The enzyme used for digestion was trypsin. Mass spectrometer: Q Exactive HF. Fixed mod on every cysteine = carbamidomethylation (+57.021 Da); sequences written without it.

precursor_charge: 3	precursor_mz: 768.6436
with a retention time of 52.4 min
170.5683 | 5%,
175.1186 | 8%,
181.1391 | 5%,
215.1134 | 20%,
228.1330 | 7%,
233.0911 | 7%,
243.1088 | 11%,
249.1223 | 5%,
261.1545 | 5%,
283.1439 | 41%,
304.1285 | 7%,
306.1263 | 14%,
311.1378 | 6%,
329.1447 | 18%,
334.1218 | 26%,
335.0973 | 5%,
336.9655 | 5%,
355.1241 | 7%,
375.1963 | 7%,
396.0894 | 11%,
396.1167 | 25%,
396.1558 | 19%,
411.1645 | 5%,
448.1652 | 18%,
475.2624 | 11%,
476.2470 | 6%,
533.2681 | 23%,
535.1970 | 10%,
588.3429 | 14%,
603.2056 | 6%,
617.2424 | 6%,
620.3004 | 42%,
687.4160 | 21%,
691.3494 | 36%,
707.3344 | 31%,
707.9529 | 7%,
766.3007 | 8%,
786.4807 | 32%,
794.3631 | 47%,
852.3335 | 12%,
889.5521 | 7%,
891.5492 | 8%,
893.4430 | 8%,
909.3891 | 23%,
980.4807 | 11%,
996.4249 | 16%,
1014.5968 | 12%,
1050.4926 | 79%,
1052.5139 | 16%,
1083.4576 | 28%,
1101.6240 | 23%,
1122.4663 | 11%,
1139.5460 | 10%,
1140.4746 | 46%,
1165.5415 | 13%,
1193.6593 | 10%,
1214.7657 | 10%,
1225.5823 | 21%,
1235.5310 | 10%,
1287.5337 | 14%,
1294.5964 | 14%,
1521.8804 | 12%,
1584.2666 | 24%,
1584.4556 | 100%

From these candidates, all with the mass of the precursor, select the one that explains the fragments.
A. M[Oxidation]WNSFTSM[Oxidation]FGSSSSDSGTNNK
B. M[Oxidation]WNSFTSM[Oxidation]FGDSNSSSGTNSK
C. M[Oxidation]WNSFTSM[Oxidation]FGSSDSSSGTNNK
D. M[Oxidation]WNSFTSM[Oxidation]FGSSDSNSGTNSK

C

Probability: 99%
Fragment assignments: 261.1545: y(2), 306.1263: a(2), 334.1218: b(2), 375.1963: y(3), 448.1652: b(3), 476.2470: y(4), 533.2681: y(5), 535.1970: b(4), 620.3004: y(6), 707.3344: y(7), 794.3631: y(8), 852.3335: b(7)-H2O, 909.3891: y(9), 996.4249: y(10), 1083.4576: y(11), 1122.4663: y(12)-H2O, 1140.4746: y(12), 1287.5337: y(13)
Looks chimeric with: YSANSDIVVITAGAR, 2+, precursor 768.90. Ions: 175.1186: y(1), 475.2624: y(5), 588.3429: y(6), 687.4160: y(7), 786.4807: y(8), 1014.5968: y(10), 1101.6240: y(11)